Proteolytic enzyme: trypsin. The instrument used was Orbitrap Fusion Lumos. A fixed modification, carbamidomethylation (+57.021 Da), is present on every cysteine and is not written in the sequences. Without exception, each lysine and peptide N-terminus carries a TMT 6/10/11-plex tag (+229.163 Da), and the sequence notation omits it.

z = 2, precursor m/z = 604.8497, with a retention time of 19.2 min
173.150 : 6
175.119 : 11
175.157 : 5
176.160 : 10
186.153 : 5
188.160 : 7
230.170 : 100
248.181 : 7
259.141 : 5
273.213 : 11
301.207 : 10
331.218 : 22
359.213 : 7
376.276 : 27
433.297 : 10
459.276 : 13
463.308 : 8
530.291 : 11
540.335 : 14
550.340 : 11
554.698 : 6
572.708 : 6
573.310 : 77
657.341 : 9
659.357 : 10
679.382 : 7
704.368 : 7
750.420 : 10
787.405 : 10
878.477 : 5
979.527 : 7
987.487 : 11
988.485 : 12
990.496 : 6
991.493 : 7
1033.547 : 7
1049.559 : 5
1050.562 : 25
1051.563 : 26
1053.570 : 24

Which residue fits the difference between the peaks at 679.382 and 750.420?
A difference of 71.038 is observed; it matches alanine (A), residue mass 71.037.

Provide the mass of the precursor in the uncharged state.
By the relation M = (m/z − 1.00728) × 2, M is 1207.685 Da.

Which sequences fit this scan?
{"TQAESSK": "very high"}

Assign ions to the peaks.
230.170 tag ion, 331.218 b1, 376.276 y1, 459.276 b2, 463.308 y2, 550.340 y3, 659.357 b4, 679.382 y4, 750.420 y5, 878.477 y6

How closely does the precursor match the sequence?
The mass error is +2.8 ppm, as the calculated m/z is 604.8480.

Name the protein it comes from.
Rho-associated protein kinase 2 (Rock2, P70336), residues 584 to 590.

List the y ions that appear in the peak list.
y1, y2, y3, y4, y5 and y6.